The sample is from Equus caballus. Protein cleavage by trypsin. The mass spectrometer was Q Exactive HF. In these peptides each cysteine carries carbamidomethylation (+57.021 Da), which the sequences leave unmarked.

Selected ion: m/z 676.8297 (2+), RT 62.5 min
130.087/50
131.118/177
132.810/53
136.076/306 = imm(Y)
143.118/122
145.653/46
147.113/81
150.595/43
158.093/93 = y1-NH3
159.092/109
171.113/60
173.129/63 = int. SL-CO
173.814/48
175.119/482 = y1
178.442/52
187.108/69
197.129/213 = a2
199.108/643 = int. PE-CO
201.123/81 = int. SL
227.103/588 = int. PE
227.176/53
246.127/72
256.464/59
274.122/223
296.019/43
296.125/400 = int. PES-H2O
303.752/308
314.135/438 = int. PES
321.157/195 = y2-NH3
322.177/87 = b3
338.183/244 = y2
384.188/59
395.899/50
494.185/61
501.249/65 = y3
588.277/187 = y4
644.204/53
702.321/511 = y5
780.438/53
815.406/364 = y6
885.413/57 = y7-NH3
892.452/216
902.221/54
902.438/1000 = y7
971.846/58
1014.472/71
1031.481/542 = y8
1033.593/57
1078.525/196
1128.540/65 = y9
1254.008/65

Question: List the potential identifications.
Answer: {"[-17.0265]-QLPESLNSYYR": "99%"}

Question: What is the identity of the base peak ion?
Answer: m/z 902.438 represents y7, namely the last 7 residues (SLNSYYR), charge 1+.

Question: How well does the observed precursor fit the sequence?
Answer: Referenced to the computed m/z of 676.8277, the error is +3.0 ppm.

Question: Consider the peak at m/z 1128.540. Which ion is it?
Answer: The peak at m/z 1128.540 is assigned to y9, which represents the last 9 residues (PESLNSYYR), charge 1+.